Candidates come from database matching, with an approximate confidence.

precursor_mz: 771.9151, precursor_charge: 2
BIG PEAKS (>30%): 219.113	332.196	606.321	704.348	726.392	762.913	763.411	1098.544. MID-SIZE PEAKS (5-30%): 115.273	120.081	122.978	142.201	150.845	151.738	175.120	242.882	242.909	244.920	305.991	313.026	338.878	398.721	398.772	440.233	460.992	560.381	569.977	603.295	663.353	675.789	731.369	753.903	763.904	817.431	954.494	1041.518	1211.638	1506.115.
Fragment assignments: y1+ = 175.12; y3+ = 440.23; y4+ = 603.30; y5+ = 704.35; y6+ = 817.43; y7+ = 954.49; y8+ = 1041.52; y9+ = 1098.54; y10+ = 1211.64; y10++ = 606.32; b2+ = 219.11; b3+ = 332.20; b7+ = 726.39; precursor-H2O++ = 762.91; precursor-NH3++ = 763.41; imm. F = 120.08
Assignment: AFILGSHLTYHQR, firm, 99%
PTMs: none; Chemical formula: C71H107N21O18; Calculated mass: 1541.8103 Da; Matched intensity: 64%; Backbone bonds with an ion: 10 of 12; Observed mass: 1541.816 Da; Residues whose order the peaks leave open: A1-F2, H11-Q12

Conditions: Sample from Homo sapiens. Digest: trypsin. The spectra were recorded with HCD fragmentation.